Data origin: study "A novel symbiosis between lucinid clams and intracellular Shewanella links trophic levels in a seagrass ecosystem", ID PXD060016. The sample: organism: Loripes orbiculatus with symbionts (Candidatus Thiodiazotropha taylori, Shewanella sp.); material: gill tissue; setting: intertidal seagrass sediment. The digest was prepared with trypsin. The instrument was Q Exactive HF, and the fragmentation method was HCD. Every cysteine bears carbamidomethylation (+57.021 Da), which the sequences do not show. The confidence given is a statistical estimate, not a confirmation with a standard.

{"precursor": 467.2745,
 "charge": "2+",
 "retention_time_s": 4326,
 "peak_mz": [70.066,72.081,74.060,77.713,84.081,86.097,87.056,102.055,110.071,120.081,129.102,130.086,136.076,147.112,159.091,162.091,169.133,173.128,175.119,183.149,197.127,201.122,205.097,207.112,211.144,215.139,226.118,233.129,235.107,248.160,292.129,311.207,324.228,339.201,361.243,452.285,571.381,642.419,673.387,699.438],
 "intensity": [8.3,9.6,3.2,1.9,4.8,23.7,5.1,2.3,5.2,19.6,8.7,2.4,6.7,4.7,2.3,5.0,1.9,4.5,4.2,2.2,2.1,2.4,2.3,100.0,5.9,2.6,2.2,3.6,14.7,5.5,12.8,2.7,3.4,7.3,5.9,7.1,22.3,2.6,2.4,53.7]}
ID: SFGAPLITK (confidence 0.99)
Calculated monoisotopic mass: 932.5331 Da | Error: +1.4 ppm | Matched intensity: 83% | Neutral mass: 932.534 Da
Fragment matches:
147.112 → y1
248.160 → y2
361.243 → y3
571.381 → y5
642.419 → y6
699.438 → y7
235.107 → b2
292.129 → b3
129.102 → y1-H2O
130.086 → y1-NH3
207.112 → a2
183.149 → PL-CO internal
197.127 → IT-H2O internal
205.097 → FG internal
211.144 → PL internal
215.139 → IT internal
226.118 → GAP internal
324.228 → PLI internal
339.201 → GAPL internal
70.066 → Imm-P
74.060 → Imm-T
84.081 → Imm-K-NH3
86.097 → Imm-L/I
120.081 → Imm-F